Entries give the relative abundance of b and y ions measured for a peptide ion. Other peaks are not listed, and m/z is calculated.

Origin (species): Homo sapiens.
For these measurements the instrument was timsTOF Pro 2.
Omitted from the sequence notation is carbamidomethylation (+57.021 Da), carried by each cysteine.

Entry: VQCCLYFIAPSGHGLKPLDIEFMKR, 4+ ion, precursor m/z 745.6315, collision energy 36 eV
388.165 37 b3+
548.196 48 b4+
581.323 100 y4+
661.280 30 b5+
710.365 10 y5+
723.911 45 y12++
792.440 19 y13++
823.449 22 y6+
824.343 10 b6+
912.993 40 y16++
938.476 29 y7+
948.512 33 y17++
971.411 43 b7+
1005.054 26 y18++
1078.588 32 y19++
1148.613 20 y9+
1160.120 54 y20++
1276.708 26 y10+
1446.814 40 y12+

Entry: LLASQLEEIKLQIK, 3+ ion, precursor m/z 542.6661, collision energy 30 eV
260.197 46 y2+
388.255 58 y3+
501.340 35 y4+
513.303 24 b5+
557.348 47 y9++
621.377 97 y10++
629.434 27 y5+
664.893 100 y11++
700.411 11 y12++
742.519 61 y6+
756.953 23 y13++
871.561 76 y7+
1000.604 39 y8+
1113.688 12 y9+
1328.778 25 y11+

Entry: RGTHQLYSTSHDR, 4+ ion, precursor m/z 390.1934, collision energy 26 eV
315.178 26 b3+
427.205 49 y3+
452.236 84 b4+
514.237 100 y4+
580.295 32 b5+
615.284 12 y5+
702.317 30 y6+
865.380 25 y7+

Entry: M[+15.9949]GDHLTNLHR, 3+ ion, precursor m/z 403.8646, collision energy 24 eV
312.178 33 y2+
393.166 35 b7++
425.262 87 y3+
449.708 100 b8++
539.305 16 y4+
570.234 38 b5+
640.353 43 y5+

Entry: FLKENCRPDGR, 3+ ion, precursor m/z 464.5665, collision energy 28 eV
232.140 23 y2+
261.160 3 b2+
437.701 4 y7++
444.220 21 y4+
502.222 46 y8++
566.270 100 y9++
622.812 21 y10++

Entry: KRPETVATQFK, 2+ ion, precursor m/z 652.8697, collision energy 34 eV
285.203 97 b2+
294.181 85 y2+
422.240 84 y3+
511.299 57 b4+
523.287 11 y4+
594.325 49 y5+
612.346 24 b5+
693.393 48 y6+
711.415 43 b6+
782.452 100 b7+
794.441 79 y7+
883.500 66 b8+
923.483 12 y8+
1011.558 85 b9+
1020.536 85 y9+
1158.627 60 b10+
1176.637 34 y10+

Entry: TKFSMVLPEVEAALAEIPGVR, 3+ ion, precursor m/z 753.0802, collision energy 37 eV
428.262 64 y4+
517.273 24 b9++
541.346 73 y5+
566.807 100 b10++
595.291 40 b5+
631.328 42 b11++
666.847 54 b12++
670.388 23 y6+
694.359 59 b6+
725.899 54 y14++
741.425 67 y7+
807.443 36 b7+
854.509 24 y8+
925.547 46 y9+
996.584 25 y10+
1033.539 11 b9+
1261.650 41 b11+
1332.687 30 b12+
1403.724 12 b13+

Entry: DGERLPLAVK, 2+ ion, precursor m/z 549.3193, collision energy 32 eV
246.181 27 y2+
302.098 38 b3+
317.218 6 y3+
430.302 5 y4+
458.199 33 b4+
527.355 23 y5+
571.283 50 b5+
640.439 27 y6+
668.336 13 b6+
781.420 70 b7+
852.457 100 b8+
951.526 10 b9+
982.604 5 y9+